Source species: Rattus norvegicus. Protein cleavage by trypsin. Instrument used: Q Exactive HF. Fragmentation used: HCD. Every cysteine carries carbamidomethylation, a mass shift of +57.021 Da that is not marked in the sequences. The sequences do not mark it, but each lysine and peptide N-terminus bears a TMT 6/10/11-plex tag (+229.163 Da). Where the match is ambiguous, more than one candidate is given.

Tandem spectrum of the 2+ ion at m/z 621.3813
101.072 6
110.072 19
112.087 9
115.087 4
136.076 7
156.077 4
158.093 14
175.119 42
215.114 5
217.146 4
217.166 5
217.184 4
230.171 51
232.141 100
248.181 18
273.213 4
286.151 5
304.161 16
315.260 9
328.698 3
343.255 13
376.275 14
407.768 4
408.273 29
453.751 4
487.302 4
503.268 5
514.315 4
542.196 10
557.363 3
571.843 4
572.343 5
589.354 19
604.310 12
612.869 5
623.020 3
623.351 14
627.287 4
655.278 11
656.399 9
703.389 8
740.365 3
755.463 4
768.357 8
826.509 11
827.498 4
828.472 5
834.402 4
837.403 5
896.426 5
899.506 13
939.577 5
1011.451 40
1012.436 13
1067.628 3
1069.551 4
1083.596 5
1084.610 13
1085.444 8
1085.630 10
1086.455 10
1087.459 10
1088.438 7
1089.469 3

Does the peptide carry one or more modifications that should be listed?
No modification to report.

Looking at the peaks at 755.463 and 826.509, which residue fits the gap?
A gap of 71.046 fits alanine (A), residue mass 71.037.

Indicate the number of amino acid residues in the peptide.
The peptide has 9 residues.

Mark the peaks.
Q immonium (101.072); R-NH3 immonium (112.087); y1-NH3 (158.093); y1 (175.119); cleaved tag (230.171); y2-NH3 (286.151); a1 (315.260); b1 (343.255); y4 (487.302); parent-NH3^2+ (612.869); b4 (656.399); b5 (755.463); b6 (826.509); y7 (828.472); y8 (899.506); b7 (939.577); b8 (1067.628)

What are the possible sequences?
IANQVAIQR (99%)